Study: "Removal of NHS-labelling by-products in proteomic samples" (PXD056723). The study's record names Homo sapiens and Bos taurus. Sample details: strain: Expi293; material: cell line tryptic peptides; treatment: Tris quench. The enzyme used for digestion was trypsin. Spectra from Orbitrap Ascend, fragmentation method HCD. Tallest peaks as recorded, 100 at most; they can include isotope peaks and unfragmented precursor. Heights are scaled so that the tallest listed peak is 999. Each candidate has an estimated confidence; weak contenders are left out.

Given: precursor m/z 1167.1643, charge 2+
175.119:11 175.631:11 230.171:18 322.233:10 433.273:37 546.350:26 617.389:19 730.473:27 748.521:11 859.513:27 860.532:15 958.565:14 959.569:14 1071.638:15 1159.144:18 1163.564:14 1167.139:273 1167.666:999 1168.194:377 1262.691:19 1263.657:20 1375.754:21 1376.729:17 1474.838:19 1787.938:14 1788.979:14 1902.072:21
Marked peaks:
m/z 175.12: y1
m/z 1262.69: y12
m/z 1375.75: y13
m/z 1474.84: y14
m/z 433.27: b1
m/z 546.35: b2
m/z 617.39: b3
m/z 730.47: b4
m/z 859.51: b5
m/z 958.57: b6
m/z 959.57: b6 isotope
Shortlist:
- (tmtpro)-QLALEVIVTLSETAAAMLR (probable)
Modifications: a TMTpro tag on the N-terminus
Intensity explained: 11%
Backbone bonds with an ion: 8 of 18
Precursor neutral mass: 2332.314 Da